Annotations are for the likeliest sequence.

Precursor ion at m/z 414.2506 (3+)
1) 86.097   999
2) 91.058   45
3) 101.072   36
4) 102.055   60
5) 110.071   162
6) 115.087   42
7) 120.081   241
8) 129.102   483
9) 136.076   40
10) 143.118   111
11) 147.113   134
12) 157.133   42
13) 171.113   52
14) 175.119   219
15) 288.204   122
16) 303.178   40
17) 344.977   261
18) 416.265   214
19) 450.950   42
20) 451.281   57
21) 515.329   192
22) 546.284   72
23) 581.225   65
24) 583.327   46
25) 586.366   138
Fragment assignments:
175.12,y1
303.18,y2
416.27,y3
515.33,y4
586.37,y5
157.13,a2
143.12,int. VA-CO
171.11,int. VA
86.10,immonium L/I
101.07,immonium Q
102.06,immonium E
Best hit: IAKENVAVLQR - 0.99
Modified residues: none; Chemical formula: C54H97N17O16; Monoisotopic mass: 1239.7299 Da; Precursor mass error: +0.0 ppm; Explained intensity: 54%; Cleavages seen: 5 of 10; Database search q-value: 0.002; From protein: Type I secretion outer membrane protein rsaFb (rsaFb, A0A0H3C7S5); Neutral mass: 1239.730 Da; Residues the ladder does not order: I1-V6

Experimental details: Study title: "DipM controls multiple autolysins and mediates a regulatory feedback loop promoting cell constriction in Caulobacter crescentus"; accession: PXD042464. Derived from Caulobacter vibrioides. Proteins were digested with trypsin. Instrument: Q Exactive Plus, HCD.